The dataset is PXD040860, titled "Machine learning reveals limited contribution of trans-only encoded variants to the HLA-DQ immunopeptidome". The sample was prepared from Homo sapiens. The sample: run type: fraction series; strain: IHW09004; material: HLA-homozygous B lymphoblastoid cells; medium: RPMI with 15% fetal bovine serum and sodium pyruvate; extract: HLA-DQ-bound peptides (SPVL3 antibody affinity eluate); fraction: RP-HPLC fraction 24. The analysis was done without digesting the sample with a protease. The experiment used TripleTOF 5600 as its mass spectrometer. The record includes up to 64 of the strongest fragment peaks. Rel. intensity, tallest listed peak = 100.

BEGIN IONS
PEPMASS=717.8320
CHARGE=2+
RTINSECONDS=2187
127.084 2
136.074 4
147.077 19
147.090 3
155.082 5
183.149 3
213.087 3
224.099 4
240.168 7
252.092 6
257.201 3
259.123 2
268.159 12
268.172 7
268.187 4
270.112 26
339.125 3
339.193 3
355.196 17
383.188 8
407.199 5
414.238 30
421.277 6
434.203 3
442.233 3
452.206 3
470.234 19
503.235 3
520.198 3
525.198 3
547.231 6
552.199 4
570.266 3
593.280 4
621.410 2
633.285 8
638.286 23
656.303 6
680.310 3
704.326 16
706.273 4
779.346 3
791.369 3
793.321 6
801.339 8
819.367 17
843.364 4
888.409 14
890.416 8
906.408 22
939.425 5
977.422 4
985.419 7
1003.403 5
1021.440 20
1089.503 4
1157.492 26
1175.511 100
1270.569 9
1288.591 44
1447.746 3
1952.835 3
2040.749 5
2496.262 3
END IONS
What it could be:
1. DGPLSWYSDPGLAG 99%
Modified residues: none
Formula: C65H91N15O22
Monoisotopic mass: 1433.6463 Da
Error: +2.2 ppm
Matched intensity: 73%
Bond coverage: 9 of 13
Protein: Tumor necrosis factor ligand superfamily member 9 (TNFSF9, P41273)
Precursor neutral mass: 1433.649 Da
Residues the ladder does not order: D1-P3, P10-G11, A13-G14
Assigned peaks: GP-CO internal 127.08; imm(Y) 136.07; y2 147.08; GP internal 155.08; DP internal 213.09; b3-H2O 252.09; GPL internal 268.17; b3 270.11; a4 355.20; b4 383.19; y5 414.24; a5 442.23; b5-H2O 452.21; b5 470.23; b6-H2O 638.29; b6 656.30; y8 779.35; a7 791.37; b7-H2O 801.34; b7 819.37; b8-H2O 888.41; b8 906.41; b9-H2O 1003.40; b9 1021.44; b11-H2O 1157.49; b11 1175.51; b12-H2O 1270.57; b12 1288.59